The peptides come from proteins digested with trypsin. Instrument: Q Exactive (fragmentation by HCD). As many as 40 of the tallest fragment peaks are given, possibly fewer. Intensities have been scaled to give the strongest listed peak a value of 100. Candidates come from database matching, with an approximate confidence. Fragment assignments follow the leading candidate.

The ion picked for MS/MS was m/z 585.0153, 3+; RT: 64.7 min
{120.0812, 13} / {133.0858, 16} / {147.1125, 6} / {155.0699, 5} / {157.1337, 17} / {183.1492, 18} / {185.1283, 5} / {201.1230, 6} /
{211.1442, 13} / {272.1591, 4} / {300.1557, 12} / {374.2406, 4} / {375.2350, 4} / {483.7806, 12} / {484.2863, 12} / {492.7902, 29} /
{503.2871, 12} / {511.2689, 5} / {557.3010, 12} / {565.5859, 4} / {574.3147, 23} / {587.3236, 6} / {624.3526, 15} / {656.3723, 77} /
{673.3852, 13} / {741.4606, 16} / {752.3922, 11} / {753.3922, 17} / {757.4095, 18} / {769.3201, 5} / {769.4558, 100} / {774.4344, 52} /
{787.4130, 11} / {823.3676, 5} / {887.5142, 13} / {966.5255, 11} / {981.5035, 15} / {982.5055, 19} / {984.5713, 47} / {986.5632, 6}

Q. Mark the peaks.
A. y_1 147.11, int LP-CO 183.15, int TV 201.12, int LP 211.14, int TVA 272.16, int VAE 300.16, y_3 374.24, y_9-H2O²⁺ 483.78, y_9-H2O²⁺ M+1 484.29, y_9²⁺ 492.79, y_4 503.29, b_5 557.30, y_5 574.31, b_6 656.37, y_6 673.39, a_7 741.46, y_7-NH3 757.41, b_7 769.46, y_7 774.43, y_8 887.51, y_9 984.57

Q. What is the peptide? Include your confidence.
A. LRTDAVLPLTVAEVQK [firm]

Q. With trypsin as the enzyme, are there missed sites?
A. Uncut after R2; total 1.